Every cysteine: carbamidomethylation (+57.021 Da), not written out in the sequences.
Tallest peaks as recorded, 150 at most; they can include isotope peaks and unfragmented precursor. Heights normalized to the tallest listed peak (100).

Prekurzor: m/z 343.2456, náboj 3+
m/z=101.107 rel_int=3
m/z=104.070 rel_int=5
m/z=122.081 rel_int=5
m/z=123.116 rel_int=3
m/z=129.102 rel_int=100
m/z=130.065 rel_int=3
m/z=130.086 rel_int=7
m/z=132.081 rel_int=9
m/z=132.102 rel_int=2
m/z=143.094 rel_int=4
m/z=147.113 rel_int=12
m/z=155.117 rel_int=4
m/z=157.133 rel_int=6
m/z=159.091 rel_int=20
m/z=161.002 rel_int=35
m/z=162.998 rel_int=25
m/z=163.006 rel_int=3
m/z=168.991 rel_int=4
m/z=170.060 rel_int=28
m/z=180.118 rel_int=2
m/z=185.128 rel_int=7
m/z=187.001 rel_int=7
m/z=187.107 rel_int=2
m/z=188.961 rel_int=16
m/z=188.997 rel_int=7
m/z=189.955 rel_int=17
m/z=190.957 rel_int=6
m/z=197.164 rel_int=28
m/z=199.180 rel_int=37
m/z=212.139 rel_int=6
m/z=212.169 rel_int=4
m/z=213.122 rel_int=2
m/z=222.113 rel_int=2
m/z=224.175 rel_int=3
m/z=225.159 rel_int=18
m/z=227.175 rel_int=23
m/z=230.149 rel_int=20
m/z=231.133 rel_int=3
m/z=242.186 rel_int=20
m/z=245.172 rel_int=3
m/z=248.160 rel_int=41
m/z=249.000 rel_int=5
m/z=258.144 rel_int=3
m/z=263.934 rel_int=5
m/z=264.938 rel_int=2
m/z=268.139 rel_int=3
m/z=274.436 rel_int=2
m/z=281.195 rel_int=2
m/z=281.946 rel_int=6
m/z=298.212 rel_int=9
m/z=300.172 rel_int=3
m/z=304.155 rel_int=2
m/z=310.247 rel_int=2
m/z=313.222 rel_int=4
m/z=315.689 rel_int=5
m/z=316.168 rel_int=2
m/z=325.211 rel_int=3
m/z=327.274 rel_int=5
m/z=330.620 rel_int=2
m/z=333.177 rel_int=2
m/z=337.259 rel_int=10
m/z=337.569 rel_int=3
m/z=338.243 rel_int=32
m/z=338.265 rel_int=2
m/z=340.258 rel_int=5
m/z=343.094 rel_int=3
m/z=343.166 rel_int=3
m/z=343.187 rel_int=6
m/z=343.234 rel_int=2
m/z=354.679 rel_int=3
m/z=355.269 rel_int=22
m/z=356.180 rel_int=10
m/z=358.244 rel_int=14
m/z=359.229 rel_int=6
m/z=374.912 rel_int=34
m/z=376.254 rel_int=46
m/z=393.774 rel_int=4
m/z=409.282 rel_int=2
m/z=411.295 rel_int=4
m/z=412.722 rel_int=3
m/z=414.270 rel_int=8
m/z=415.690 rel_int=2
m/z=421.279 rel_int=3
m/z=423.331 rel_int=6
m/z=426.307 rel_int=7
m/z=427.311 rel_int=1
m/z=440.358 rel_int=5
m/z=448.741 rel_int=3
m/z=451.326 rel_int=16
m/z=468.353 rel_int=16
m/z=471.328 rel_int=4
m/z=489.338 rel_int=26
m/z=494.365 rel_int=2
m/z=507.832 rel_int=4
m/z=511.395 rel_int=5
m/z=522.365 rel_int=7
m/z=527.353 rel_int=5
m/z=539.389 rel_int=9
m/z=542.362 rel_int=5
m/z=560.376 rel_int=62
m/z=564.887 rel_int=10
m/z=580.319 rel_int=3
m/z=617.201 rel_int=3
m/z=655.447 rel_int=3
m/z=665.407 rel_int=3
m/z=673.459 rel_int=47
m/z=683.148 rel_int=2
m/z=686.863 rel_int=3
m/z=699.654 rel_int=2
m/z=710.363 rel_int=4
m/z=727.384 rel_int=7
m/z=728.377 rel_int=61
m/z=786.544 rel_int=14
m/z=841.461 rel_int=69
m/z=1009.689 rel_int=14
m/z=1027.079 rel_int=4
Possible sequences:
#1 KLLLAIKTK 0.99
Modified residues: none
Theoretical neutral mass: 1026.7165 Da
Share of listed intensity explained: 50%
Cleavages seen: 7 of 8
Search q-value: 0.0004
Source protein: E3 ubiquitin-protein ligase UBR5 (UBR5, O95071)
Protein's organism: Homo sapiens
Precursor neutral mass: 1026.715 Da
Residues whose order the peaks leave open: K1-L2
Assignments: 101.107 is a1, 129.102 is y1-H2O, 130.086 is y1-NH3, 147.113 is y1, 180.118 is y3-NH3++, 224.175 is b2-H2O, 225.159 is b2-NH3, 230.149 is y2-H2O, 231.133 is y2-NH3, 242.186 is b2, 245.172 is y4++, 248.160 is y2, 298.212 is internal LLA, 313.222 is internal AIK, 327.274 is a3, 337.259 is b3-H2O, 337.569 is prec-NH3+++, 338.243 is b3-NH3, 338.265 is b3-H2O isotope, 340.258 is internal LLL, 343.234 is internal IKT, 355.269 is b3, 358.244 is y3-H2O, 359.229 is y3-NH3, 376.254 is y3, 393.774 is y7++, 411.295 is internal LLLA, 414.270 is internal AIKT, 426.307 is internal LAIK, 427.311 is internal LAIK isotope, 440.358 is a4, 451.326 is b4-NH3, 468.353 is b4, 471.328 is y4-H2O, 489.338 is y4, 511.395 is a5, 522.365 is b5-NH3, 539.389 is b5, 542.362 is y5-H2O, 560.376 is y5, 655.447 is y6-H2O, 673.459 is y6, 786.544 is y7

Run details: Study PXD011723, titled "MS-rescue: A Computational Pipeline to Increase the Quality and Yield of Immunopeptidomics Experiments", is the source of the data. Species: Homo sapiens. These peptides were analyzed without prior protease digestion. Instrument for these spectra: Orbitrap Fusion Lumos.